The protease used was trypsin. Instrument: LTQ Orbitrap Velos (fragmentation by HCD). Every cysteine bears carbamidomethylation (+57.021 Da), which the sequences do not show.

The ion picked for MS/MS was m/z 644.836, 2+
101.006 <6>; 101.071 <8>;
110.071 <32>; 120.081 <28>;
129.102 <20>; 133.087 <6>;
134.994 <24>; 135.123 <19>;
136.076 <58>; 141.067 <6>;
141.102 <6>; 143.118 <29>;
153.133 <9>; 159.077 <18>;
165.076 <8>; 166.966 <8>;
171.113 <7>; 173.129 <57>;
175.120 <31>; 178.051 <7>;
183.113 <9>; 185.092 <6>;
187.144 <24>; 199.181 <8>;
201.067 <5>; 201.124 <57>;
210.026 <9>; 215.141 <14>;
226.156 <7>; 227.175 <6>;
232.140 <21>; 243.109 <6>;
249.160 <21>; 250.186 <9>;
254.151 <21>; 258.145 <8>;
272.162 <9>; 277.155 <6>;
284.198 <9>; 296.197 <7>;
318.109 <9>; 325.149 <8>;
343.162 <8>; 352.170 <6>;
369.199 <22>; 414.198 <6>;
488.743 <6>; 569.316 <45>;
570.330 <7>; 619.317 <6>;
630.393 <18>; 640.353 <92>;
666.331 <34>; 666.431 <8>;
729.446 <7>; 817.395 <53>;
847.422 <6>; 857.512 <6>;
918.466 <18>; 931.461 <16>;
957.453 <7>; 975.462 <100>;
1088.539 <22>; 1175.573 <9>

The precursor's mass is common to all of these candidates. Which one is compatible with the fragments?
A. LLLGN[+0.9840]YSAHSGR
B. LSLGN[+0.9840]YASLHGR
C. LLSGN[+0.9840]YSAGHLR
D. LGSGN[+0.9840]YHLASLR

Option B: LSLGN[+0.9840]YASLHGR. How many b and y ions does each candidate match? 4 for A, 9 for B, 5 for C and 4 for D.

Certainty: 95%
Fragment matches:
110.071: imm(H)
136.076: imm(Y)
141.067: int(AS-18)
143.118: int(LG-28)
159.077: int(AS)
171.113: int(LG)
173.129: a2
175.120: y1
183.113: b2-18
201.124: b2
232.140: y2
254.151: int(ASL-18)
258.145: int(SLG)
272.162: int(ASL)
296.197: b3-18
352.170: y3-17
369.199: y3
569.316: y5
640.353: y6
957.453: y9-18
975.462: y9
1088.539: y10
1175.573: y11